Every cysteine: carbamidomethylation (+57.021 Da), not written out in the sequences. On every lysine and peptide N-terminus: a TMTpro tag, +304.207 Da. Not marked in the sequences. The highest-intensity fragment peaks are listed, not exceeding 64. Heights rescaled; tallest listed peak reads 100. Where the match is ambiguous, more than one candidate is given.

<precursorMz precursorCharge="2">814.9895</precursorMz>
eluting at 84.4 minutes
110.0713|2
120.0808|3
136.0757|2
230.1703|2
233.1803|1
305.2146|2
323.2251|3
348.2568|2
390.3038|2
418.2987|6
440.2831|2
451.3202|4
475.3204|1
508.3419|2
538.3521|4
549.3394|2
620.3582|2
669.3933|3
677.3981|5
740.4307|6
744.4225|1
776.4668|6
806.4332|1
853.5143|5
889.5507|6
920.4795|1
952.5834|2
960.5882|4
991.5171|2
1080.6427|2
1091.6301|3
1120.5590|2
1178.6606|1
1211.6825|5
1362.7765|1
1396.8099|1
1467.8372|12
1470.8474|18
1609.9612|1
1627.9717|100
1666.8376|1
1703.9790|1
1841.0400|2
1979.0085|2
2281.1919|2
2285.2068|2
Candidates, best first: {"IMQVIAMSK": 0.99}
Calculated mass: 1627.9651 Da
Explained intensity: 29%
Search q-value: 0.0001
Protein: Phospholipid phosphatase-related protein type 4 (Plppr4, Q7TMB7)
Position in protein: 578-586
Taxon: Rattus norvegicus
Precursor neutral mass: 1627.964 Da
Residues whose order the peaks leave open: none
Identified fragments: whole tag = 305.21, a1 = 390.30, b1 = 418.30, y1 = 451.32, y2 = 538.35, b2 = 549.34, y3 = 669.39, b3 = 677.40, y4 = 740.43, b4 = 776.47, y5 = 853.51, b5 = 889.55, y6 = 952.58, b6 = 960.59, y7 = 1080.64, b7 = 1091.63, b8 = 1178.66, y8 = 1211.68

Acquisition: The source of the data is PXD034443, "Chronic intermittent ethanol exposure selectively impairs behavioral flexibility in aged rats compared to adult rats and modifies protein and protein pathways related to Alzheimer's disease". The biological material was derived from Rattus norvegicus. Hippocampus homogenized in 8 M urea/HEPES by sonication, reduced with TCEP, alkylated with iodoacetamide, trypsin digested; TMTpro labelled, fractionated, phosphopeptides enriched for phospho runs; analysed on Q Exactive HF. Proteins were digested with trypsin. The peptides were measured on Q Exactive HF.